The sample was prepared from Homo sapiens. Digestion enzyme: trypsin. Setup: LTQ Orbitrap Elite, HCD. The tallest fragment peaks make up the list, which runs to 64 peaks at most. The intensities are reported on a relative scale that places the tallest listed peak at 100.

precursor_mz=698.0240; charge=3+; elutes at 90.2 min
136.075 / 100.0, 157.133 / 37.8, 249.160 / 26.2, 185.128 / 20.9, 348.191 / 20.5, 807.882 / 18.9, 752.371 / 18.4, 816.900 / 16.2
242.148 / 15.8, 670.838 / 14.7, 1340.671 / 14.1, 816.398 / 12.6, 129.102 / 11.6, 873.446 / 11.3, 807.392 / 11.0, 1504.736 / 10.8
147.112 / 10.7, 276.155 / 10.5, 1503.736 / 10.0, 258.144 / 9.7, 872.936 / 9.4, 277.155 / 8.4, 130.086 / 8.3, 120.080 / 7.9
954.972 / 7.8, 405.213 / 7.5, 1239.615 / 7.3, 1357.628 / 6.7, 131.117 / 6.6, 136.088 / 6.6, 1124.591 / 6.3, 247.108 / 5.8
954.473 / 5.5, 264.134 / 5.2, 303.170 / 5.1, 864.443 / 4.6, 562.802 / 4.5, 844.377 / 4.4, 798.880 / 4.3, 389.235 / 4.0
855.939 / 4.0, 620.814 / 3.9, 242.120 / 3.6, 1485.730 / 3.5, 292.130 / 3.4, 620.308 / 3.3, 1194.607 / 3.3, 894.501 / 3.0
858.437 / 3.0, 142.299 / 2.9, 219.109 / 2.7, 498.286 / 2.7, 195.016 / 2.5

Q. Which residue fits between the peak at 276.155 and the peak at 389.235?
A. That is a gap of 113.080, so it matches leucine or isoleucine (L/I) (residue mass 113.084).

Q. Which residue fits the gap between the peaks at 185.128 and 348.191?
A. The residue matching the gap of 163.063 is tyrosine (Y), residue mass 163.063.

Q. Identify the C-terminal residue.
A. K, that is, lysine.

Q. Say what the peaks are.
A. {"120.080": "Imm-F", "129.102": "y1-H2O+", "130.086": "y1-NH3+", "136.075": "Imm-Y", "147.112": "y1+", "157.133": "a2+", "185.128": "b2+", "242.148": "internal LQ", "249.160": "internal LY-CO", "258.144": "y2-H2O+", "264.134": "internal QY-CO", "276.155": "y2+", "277.155": "internal LY", "292.130": "internal QY", "348.191": "b3+", "389.235": "y3+", "405.213": "internal YLQ", "498.286": "y8++", "562.802": "y9++", "620.308": "y10++", "620.814": "y10++ M+1", "670.838": "y11++", "752.371": "y12++", "807.392": "y13-H2O++", "807.882": "y13-NH3++", "816.398": "y13++", "816.900": "y13++ M+1", "872.936": "y14++", "894.501": "y7+", "954.473": "y15++", "954.972": "y15++ M+1", "1124.591": "y9+", "1239.615": "y10+", "1340.671": "y11+", "1485.730": "y12-H2O+", "1503.736": "y12+", "1504.736": "y12+ M+1"}

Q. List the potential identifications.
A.
1. ALYLQYTDETFRTTIEK	very strong